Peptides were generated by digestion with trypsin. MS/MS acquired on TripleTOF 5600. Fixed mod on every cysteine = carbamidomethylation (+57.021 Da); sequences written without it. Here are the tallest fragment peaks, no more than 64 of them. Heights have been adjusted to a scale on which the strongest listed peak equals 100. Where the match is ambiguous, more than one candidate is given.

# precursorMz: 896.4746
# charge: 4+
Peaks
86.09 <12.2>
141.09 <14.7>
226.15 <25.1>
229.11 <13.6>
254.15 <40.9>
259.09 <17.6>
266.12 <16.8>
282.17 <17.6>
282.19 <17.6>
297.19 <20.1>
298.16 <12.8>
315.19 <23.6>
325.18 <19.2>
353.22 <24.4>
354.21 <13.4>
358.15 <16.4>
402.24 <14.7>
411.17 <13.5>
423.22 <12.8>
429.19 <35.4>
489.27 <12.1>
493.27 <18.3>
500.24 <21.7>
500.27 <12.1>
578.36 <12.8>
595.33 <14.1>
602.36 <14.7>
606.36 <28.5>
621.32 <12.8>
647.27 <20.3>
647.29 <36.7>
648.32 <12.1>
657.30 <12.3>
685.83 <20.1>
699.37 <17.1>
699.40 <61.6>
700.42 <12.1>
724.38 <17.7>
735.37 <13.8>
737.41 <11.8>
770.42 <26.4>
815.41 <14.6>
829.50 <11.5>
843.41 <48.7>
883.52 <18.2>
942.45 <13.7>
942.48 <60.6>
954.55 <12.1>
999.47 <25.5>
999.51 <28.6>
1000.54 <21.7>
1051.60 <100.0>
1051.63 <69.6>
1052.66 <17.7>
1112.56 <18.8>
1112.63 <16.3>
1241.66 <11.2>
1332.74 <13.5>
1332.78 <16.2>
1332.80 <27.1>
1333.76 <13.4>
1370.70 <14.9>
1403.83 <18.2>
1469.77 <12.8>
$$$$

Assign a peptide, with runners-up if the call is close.
1. HQYFAPVVGLEEVEAEGAPGVAPALPALAPLSSPAK: 0.99

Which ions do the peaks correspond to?
y11 at 1051.63; y7 at 699.40; b8 at 942.48; b7 at 843.41; internal-PGV at 254.15; b5 at 647.29; b3 at 429.19; b9 at 999.51; internal-PVVG at 353.22; b12(2+) at 685.83; y15 at 1403.83; y9 at 883.52; b2 at 266.12; y14 at 1332.78; b12 at 1370.70; y4 at 402.24; y6 at 602.36; b13(2+) at 735.37; b3-H2O at 411.17; b11(2+) at 621.32; b13 at 1469.77; imm. L/I at 86.09; y5 at 489.27; y10 at 954.55

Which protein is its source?
Vertnin (VRTN, Q9H8Y1), residues 234 to 269.

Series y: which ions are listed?
y4, y5, y6, y7, y9, y10, y11, y14 and y15.

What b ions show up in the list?
b2, b3, b5, b7, b8, b9, b11, b12 and b13.